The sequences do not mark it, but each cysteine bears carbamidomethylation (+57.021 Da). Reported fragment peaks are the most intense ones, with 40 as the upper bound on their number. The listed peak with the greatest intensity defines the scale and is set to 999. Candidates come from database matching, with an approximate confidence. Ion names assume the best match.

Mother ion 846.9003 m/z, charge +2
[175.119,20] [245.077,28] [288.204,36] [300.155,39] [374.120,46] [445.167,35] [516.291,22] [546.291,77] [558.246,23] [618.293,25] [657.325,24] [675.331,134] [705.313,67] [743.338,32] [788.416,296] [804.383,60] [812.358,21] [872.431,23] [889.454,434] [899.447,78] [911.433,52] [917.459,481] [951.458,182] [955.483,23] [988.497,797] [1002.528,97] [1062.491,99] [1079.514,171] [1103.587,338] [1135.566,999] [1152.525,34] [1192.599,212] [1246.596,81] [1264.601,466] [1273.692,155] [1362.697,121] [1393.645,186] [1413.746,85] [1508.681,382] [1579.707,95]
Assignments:
  175.119 y1
  245.077 int DE
  288.204 y2
  300.155 b3
  374.120 int DEE
  546.291 y4
  558.246 b5
  657.325 y5-H2O
  675.331 y5
  705.313 b6
  788.416 y6
  899.447 y7-H2O
  917.459 y7
  988.497 y8
  1135.566 y9
  1246.596 y10-H2O
  1264.601 y10
  1393.645 y11
  1508.681 y12
  1579.707 y13
Candidate: LADEEFAELEEEIR, probability 0.99
Modifications: none; Error: -1.7 ppm; Explained intensity: 66%; Bond coverage: 12 of 13; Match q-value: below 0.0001; Neutral mass: 1691.786 Da
Probable second peptide in the scan: SSGVGLLQFVSGEDAAR/2 at m/z 846.94, with y8 804.383, y9 951.458, y10 1079.514, y11 1192.599, y13 1362.697

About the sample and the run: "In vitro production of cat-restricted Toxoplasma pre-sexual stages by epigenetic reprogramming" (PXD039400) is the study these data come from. The study covers Homo sapiens and Toxoplasma gondii RH. Sample conditions: strain: RH AP2XII-1 mAID / AP2XI-2 mAID; material: infected human foreskin fibroblast cells; genotype: AP2XII-1 and AP2XI-2 conditional double knockdown (auxin-inducible degron); treatment: indole-3-acetic acid (AP2 depletion); time: 48 h; medium: DMEM with 10% fetal bovine serum. Cleavage enzyme: trypsin. Instrument for these spectra: Q Exactive HF.